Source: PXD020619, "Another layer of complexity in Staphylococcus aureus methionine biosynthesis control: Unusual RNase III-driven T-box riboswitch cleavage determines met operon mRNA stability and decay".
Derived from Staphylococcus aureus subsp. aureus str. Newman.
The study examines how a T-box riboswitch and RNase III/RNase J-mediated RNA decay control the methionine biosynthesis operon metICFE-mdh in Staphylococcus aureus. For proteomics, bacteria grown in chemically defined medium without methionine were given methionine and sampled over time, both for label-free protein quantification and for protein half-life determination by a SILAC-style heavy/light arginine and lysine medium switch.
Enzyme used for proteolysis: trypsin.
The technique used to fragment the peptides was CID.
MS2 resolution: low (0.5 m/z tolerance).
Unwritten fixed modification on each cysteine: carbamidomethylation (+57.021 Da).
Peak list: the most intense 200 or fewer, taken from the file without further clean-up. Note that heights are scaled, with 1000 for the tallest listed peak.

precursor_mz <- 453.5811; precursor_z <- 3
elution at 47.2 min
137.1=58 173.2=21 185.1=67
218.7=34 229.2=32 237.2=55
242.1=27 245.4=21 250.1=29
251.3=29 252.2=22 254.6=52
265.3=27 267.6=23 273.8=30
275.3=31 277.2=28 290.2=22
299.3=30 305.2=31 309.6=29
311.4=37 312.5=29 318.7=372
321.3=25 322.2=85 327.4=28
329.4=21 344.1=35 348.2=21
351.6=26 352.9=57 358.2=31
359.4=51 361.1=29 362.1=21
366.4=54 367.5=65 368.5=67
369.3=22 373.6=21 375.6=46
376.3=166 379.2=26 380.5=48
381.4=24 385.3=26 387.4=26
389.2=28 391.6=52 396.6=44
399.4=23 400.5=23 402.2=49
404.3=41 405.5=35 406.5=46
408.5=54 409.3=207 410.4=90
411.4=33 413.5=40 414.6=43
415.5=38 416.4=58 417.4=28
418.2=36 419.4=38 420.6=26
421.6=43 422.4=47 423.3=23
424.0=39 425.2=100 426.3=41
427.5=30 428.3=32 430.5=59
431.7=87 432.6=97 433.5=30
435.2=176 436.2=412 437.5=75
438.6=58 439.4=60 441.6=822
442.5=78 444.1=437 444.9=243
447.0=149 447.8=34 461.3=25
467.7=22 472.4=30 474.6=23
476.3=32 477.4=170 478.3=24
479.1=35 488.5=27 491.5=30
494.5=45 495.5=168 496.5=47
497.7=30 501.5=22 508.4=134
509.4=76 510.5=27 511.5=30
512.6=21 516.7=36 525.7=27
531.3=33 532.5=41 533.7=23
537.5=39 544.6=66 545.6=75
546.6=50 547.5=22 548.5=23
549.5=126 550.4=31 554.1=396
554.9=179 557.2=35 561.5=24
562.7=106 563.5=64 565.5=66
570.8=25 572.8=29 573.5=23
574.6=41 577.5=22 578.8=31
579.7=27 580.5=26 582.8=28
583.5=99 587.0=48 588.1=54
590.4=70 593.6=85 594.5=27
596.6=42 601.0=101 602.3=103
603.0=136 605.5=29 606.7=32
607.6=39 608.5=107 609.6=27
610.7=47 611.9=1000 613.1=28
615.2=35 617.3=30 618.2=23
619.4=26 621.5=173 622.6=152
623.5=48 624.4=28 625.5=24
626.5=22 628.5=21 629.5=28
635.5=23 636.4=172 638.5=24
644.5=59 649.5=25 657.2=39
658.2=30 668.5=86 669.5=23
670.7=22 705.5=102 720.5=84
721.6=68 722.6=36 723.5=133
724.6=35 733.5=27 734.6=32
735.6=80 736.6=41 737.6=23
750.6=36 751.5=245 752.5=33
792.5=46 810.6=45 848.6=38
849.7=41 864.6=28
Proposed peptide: K(+8)GGPFIDSLNHR(+10)
Assignment confidence: secure
Competing matches: none in contention
Chemical formula: C47[13C]12H93N13[15N]6O17
Theoretical neutral mass: 1357.7222 Da
Share of listed intensity explained: 28%
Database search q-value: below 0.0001
Peak annotations:
m/z 318.7: y5 2+
m/z 322.2: y2
m/z 376.3: y6 2+
m/z 436.2: y3
m/z 477.4: b5-H2O
m/z 478.3: b5-H2O M+1
m/z 495.5: b5
m/z 496.5: b5 M+1
m/z 549.5: y4
m/z 550.4: y4 M+1
m/z 583.5: y10 2+
m/z 603.0: y11-H2O 2+
m/z 608.5: b6
m/z 609.6: b6 M+1
m/z 611.9: y11 2+
m/z 636.4: y5
m/z 705.5: b7-H2O
m/z 723.5: b7
m/z 724.6: b7 M+1
m/z 751.5: y6
m/z 752.5: y6 M+1
m/z 810.6: b8